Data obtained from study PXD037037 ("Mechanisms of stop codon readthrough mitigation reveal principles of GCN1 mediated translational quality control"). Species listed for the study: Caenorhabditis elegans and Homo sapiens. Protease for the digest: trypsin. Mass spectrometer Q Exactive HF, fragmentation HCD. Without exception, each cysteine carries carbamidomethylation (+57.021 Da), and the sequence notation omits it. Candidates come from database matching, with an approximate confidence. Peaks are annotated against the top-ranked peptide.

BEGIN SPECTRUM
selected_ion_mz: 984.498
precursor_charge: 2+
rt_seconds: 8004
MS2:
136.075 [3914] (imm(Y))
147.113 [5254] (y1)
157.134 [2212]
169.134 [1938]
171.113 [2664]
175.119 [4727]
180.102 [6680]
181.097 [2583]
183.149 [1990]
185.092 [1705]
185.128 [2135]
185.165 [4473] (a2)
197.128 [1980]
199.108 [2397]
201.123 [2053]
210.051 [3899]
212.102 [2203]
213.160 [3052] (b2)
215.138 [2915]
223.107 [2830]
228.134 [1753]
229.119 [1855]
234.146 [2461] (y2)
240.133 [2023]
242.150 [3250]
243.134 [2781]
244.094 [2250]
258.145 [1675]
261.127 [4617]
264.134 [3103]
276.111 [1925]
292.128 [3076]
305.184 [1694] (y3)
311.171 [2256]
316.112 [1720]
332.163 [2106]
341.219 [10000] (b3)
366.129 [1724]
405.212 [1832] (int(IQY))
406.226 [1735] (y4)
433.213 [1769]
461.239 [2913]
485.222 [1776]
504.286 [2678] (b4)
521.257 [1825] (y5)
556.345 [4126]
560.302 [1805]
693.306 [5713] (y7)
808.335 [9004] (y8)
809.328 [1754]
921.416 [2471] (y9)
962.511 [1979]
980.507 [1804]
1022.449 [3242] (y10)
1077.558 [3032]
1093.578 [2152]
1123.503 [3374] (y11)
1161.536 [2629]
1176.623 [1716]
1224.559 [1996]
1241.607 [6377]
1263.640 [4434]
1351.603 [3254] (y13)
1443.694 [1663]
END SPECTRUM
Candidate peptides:
#1 VIQYIDLTTLN[Deamidated]GDDTASK | 99%
Formula: C85H138N20O33 | Calculated mass: 1966.9735 Da | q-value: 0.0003 | Source protein: Putative deoxyribose-phosphate aldolase (F09E5.3, Q19264) | Taxon: Caenorhabditis elegans | Measured neutral mass: 1966.981 Da